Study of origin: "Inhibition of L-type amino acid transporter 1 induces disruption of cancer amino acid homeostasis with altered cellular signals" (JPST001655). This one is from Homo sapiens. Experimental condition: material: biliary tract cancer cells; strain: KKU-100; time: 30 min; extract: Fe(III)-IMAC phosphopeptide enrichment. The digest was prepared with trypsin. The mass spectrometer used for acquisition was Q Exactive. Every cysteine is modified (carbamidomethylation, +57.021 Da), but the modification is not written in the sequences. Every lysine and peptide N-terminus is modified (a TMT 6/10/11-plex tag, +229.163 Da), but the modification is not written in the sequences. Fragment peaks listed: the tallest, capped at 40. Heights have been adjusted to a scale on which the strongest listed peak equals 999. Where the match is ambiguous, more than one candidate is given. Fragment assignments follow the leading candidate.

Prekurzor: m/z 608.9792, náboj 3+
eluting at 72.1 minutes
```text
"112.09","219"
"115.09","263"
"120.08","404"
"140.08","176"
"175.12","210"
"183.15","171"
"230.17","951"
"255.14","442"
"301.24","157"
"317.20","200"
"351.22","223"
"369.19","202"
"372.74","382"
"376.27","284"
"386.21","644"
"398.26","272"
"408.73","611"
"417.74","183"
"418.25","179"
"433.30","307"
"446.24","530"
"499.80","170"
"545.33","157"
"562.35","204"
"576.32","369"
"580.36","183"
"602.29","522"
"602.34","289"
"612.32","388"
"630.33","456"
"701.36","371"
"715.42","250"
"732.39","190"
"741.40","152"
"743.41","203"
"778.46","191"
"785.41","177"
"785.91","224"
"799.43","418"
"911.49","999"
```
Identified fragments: {"y1 +R": 175.12, "y4 +GGP": 386.21, "y6 +SE": 602.29, "y7 +V": 701.36, "y9 +PL": 911.49, "b8²⁺": 612.32, "y2-NH3": 255.14, "y4-NH3": 369.19, "b2-H3PO4": 398.26, "b3-H3PO4": 545.33, "b4-H3PO4²⁺": 351.22, "b5-H3PO4²⁺": 408.73, "a1": 301.24, "prec-H3PO4³⁺": 576.32, "R-NH3 immonium": 112.09, "F immonium": 120.08, "intact tag": 230.17}
Candidate sequences: {"VS(ph)FRDPLVSEGGPR": "confident, 99%"}
Chemical formula: C74[13C]4H127N21[15N]O26P
Precursor error: +1.3 ppm
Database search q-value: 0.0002
Protein match: Prickle planar cell polarity protein 3 (PRICKLE3, O43900)
Location: 474-487
Protein's organism: Homo sapiens
Precursor neutral mass: 1823.916 Da
Order not shown by the fragments: V1-D5, P6-L7, S9-E10, G11-P13